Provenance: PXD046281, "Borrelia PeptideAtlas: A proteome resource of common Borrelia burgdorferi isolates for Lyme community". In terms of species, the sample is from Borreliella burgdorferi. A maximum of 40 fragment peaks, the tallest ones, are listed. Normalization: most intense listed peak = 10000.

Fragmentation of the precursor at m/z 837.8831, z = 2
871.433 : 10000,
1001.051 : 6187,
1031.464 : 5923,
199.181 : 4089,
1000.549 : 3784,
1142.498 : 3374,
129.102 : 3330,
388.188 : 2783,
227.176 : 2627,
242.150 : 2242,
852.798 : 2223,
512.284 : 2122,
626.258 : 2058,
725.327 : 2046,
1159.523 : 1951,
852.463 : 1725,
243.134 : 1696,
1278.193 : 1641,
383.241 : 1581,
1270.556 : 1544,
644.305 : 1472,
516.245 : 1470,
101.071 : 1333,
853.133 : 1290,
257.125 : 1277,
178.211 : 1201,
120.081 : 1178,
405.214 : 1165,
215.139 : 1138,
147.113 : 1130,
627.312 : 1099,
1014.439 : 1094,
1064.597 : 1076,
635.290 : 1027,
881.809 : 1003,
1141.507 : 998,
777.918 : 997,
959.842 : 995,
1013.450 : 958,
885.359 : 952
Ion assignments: 147.113: y1 | 383.241: y3 | 512.284: y4 | 627.312: y5 | 871.433: y7 | 1031.464: y8 | 1159.523: y9 | 388.188: b3 | 516.245: b4 | 644.305: b5 | 129.102: y1-H2O | 1013.450: y8-H2O | 1014.439: y8-NH3 | 1141.507: y9-H2O | 1142.498: y9-NH3 | 1270.556: y10-NH3 | 635.290: y10-H2O(2+) | 242.150: int. LQ | 257.125: int. QQ | 405.214: int. YLQ | 626.258: int. PFDEH | 725.327: int. PFDEHV | 101.071: imm(Q) | 120.081: imm(F)
Peptide: [Gln->pyro-Glu]-QYLQQC[Carbamidomethyl]PFDEHVK 99%
Chemical formula: C75H107N19O23S
Calculated mass: 1673.7508 Da
Explained intensity: 62%
Bonds covered: 8 of 12